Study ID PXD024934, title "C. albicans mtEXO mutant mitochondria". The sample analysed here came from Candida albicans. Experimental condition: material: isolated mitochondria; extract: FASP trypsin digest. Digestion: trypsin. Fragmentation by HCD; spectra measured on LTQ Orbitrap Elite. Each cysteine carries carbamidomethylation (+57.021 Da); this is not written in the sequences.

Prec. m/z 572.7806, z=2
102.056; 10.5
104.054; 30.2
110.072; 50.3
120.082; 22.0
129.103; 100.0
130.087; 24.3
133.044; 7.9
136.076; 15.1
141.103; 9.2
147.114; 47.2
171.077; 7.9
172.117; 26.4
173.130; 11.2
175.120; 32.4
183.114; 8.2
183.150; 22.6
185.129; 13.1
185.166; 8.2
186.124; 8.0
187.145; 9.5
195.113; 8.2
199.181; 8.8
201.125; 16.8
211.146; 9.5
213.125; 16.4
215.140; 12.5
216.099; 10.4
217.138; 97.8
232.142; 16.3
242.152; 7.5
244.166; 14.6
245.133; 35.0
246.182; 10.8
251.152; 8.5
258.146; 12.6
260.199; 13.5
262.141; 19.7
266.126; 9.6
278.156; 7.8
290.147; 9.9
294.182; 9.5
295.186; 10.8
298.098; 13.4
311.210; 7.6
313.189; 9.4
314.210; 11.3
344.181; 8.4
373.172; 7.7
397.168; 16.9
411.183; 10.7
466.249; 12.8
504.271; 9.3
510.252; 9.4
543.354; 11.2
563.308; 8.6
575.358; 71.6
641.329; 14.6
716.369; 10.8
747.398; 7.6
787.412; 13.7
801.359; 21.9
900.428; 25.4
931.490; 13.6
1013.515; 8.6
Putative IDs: {"MLVCHIEDK": "99%"}
PTMs: only the fixed ones | Molecular formula: C48H81N13O15S2 | Error: +4.4 ppm | Bonds covered: 7 of 8 | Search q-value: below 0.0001 | From protein: N-acetyltransferase domain-containing protein (CAALFM_C602450WA, A0A1D8PPW3) | Residues: 51-59 | Organism: Candida albicans | Precursor neutral mass: 1143.547 Da
Annotation:
102.056; 10.5 "immonium E"
104.054; 30.2 "immonium M"
110.072; 50.3 "immonium H"
120.082; 22.0 "?"
129.103; 100.0 "y1-H2O"
130.087; 24.3 "y1-NH3"
133.044; 7.9 "immonium C(cam)"
136.076; 15.1 "?"
141.103; 9.2 "?"
147.114; 47.2 "y1"
171.077; 7.9 "?"
172.117; 26.4 "?"
173.130; 11.2 "?"
175.120; 32.4 "?"
183.114; 8.2 "?"
183.150; 22.6 "?"
185.129; 13.1 "?"
185.166; 8.2 "?"
186.124; 8.0 "?"
187.145; 9.5 "?"
195.113; 8.2 "?"
199.181; 8.8 "?"
201.125; 16.8 "?"
211.146; 9.5 "?"
213.125; 16.4 "?"
215.140; 12.5 "?"
216.099; 10.4 "?"
217.138; 97.8 "a2"
232.142; 16.3 "?"
242.152; 7.5 "?"
244.166; 14.6 "?"
245.133; 35.0 "b2"
246.182; 10.8 "?"
251.152; 8.5 "?"
258.146; 12.6 "?"
260.199; 13.5 "?"
262.141; 19.7 "y2"
266.126; 9.6 "?"
278.156; 7.8 "?"
290.147; 9.9 "?"
294.182; 9.5 "?"
295.186; 10.8 "?"
298.098; 13.4 "?"
311.210; 7.6 "?"
313.189; 9.4 "?"
314.210; 11.3 "?"
344.181; 8.4 "?"
373.172; 7.7 "y3-H2O"
397.168; 16.9 "int. VCH"
411.183; 10.7 "int. CHI"
466.249; 12.8 "?"
504.271; 9.3 "y4"
510.252; 9.4 "int. LVCH"
543.354; 11.2 "?"
563.308; 8.6 "?"
575.358; 71.6 "?"
641.329; 14.6 "y5"
716.369; 10.8 "?"
747.398; 7.6 "?"
787.412; 13.7 "?"
801.359; 21.9 "y6"
900.428; 25.4 "y7"
931.490; 13.6 "?"
1013.515; 8.6 "y8"